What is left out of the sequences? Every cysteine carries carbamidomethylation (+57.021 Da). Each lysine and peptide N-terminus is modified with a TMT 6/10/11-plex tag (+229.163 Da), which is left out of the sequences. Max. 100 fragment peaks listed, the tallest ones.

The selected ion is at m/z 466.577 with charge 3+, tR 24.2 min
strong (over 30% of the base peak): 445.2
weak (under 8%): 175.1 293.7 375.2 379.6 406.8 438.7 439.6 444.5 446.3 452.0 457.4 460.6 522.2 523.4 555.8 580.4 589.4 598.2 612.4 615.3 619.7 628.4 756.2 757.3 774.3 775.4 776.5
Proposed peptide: RNNM(+15.99)DFSIR
Conf.: 90%
Formula: C55[13C]4H97N18[15N]O18S
Calculated mass: 1396.7084 Da
Matched intensity: 14%
Bond coverage: 3 of 8
Precursor neutral mass: 1396.709 Da
Order not fixed by the main ion series: R1-D5, F6-S7
What each peak is: y1 (175.1), b5(2+) (438.7), prec-H2O(3+) (460.6), y4 (522.2), b7(2+) (555.8), b8(2+) (612.4)

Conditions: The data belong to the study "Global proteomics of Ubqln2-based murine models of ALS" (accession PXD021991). Species in the dataset: Homo sapiens and Mus musculus. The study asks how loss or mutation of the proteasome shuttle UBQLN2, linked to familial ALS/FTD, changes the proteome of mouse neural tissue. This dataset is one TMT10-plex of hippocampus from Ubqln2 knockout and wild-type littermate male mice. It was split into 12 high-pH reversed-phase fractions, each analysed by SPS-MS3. Experimental condition: material: hippocampus; tmt channels: Ubqln2 knockout and wild type littermates mixed; method: TMT10-plex SPS-MS3, Orbitrap Fusion; fraction: 12. Proteins were subjected to digestion with trypsin. Precursors were fragmented using CID. Low-resolution MS/MS; allow 0.5 m/z on fragment masses.